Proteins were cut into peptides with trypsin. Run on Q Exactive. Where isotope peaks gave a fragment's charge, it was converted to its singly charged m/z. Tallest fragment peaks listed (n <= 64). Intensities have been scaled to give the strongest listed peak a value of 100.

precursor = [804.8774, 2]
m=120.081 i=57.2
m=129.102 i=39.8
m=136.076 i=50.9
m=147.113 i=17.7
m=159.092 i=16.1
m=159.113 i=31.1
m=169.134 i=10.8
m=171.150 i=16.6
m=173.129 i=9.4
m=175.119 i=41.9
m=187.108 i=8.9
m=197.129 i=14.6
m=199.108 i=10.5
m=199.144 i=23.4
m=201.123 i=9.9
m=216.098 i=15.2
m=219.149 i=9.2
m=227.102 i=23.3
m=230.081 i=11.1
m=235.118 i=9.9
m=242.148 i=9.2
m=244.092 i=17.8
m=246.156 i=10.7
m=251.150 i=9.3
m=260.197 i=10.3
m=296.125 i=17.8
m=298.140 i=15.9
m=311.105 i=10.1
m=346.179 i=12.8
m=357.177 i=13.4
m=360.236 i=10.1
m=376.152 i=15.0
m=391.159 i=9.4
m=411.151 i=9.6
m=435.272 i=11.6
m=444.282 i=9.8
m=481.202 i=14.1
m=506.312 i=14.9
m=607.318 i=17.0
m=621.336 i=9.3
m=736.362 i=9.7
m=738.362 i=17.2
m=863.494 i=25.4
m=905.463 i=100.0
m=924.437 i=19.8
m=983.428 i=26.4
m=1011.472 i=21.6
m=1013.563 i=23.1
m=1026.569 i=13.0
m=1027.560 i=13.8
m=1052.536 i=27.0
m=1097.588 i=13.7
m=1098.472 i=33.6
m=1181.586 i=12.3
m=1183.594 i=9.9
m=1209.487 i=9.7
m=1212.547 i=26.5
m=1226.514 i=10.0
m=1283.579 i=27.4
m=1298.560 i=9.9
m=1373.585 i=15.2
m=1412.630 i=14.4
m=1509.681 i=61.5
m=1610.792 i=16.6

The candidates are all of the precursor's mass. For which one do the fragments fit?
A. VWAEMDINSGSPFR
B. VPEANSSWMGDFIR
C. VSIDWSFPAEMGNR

Select B (VPEANSSWMGDFIR). The matched b and y ions number 2 for A, 11 for B and 4 for C.

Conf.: 99%
Annotation: 120.081 (imm. F), 159.092 (imm. W), 169.134 (a2), 175.119 (y1), 197.129 (b2), 298.140 (PEA internal), 435.272 (y3), 607.318 (y5), 738.362 (y6), 924.437 (y7), 1011.472 (y8), 1212.547 (y10), 1283.579 (y11), 1412.630 (y12), 1509.681 (y13)